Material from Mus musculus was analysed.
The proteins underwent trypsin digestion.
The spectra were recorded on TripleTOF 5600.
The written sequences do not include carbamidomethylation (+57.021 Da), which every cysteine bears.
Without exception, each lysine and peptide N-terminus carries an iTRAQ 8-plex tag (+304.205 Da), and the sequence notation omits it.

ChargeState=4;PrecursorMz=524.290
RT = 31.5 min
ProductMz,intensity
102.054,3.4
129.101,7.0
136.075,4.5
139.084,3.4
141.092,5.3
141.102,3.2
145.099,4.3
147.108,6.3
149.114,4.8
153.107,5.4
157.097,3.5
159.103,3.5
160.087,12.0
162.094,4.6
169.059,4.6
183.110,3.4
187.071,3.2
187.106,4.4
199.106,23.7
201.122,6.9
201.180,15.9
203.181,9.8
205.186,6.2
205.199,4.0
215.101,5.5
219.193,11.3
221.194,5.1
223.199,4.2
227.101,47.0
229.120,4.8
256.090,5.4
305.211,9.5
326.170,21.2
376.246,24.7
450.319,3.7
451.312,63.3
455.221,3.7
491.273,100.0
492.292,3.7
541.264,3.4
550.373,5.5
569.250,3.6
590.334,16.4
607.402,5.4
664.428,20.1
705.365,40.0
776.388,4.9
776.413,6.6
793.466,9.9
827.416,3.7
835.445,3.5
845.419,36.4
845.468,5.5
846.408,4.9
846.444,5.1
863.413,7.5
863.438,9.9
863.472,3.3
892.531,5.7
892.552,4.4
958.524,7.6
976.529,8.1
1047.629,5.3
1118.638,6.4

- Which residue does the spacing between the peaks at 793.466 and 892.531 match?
  The interval measures 99.065 and matches valine (V), residue mass 99.068.

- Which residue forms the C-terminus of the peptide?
  Lysine, K.

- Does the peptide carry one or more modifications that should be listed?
  No, none to report.

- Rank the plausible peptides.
  ADVDASLPEVEGGVK
Estimated probability: 99%

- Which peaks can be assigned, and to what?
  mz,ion
491.273,b2
451.312,y1
227.101,internal-PE
705.365,b4
845.419,b6-H2O
376.246,b1
199.106,internal-PE-CO
326.170,internal-PEV
664.428,y4
590.334,b3
863.438,b6
793.466,y5
305.211,cleaved tag
976.529,b7
958.524,b7-H2O
129.101,internal-GV-CO
201.122,internal-SL
776.413,b5
1118.638,y8
892.531,y6
215.101,internal-DV
550.373,y2
607.402,y3
187.106,internal-DV-CO
569.250,internal-PEVEGG
157.097,internal-GV
835.445,a6
102.054,imm E
183.110,internal-SL-H2O
187.071,internal-DA

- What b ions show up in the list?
  b1, b2, b3, b4, b5, b6 and b7.

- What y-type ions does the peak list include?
  y1, y2, y3, y4, y5, y6 and y8.

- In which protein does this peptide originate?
  AHNAK nucleoprotein (Ahnak, E9Q616), residues 1462 to 1476.